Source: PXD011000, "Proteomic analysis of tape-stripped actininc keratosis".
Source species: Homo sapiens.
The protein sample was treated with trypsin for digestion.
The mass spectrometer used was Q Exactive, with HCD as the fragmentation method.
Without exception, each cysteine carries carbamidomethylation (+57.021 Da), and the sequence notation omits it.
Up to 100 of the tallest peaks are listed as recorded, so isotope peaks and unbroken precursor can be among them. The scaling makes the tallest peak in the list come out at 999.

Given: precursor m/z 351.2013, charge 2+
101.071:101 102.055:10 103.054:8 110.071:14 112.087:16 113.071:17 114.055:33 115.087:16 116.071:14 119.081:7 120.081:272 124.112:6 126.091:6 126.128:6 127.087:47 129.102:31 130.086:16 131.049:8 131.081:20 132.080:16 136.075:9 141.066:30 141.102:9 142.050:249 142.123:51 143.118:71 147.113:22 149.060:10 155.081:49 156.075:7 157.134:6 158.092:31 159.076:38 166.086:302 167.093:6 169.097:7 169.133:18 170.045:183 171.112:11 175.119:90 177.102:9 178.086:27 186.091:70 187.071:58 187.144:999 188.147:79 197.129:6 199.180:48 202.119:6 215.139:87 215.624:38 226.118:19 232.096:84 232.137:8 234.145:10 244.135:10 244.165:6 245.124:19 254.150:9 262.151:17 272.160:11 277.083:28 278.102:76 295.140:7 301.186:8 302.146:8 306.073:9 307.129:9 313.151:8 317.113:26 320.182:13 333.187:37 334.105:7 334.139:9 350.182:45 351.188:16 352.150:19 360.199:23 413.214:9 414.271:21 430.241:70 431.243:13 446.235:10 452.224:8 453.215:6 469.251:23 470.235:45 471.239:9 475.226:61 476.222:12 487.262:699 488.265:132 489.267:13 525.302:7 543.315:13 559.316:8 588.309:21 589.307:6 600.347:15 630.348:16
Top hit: TIGPASR
Estimated probability: 99%
Modifications: none
Molecular formula: C29H52N10O10
Calculated monoisotopic mass: 700.3868 Da
Precursor error: +1.8 ppm
Matched intensity: 55%
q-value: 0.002
Measured neutral mass: 700.388 Da
Termini: one end was not made by the enzyme
Residues whose order the peaks leave open: none
Fragment annotation:
- 112.09: immonium R-NH3
- 127.09: internal GP-CO
- 131.08: internal AS-CO
- 141.07: internal AS-H2O
- 141.10: internal PA-CO
- 143.12: internal IG-CO
- 155.08: internal GP
- 158.09: y1-NH3
- 159.08: internal AS
- 169.10: internal PA
- 171.11: internal IG
- 175.12: y1
- 187.14: a2
- 188.15: a2 isotope
- 197.13: b2-H2O
- 215.14: b2
- 215.62: y4^2+
- 226.12: internal GPA
- 244.14: y5^2+
- 244.17: a3
- 245.12: y2-NH3
- 254.15: b3-H2O
- 262.15: y2
- 272.16: b3
- 313.15: internal GPAS
- 333.19: y3
- 413.21: y4-NH3
- 430.24: y4
- 431.24: y4 isotope
- 469.25: y5-H2O
- 470.24: y5-NH3
- 471.24: y5-NH3 isotope
- 487.26: y5
- 488.27: y5 isotope
- 489.27: y5 2nd isotope
- 600.35: y6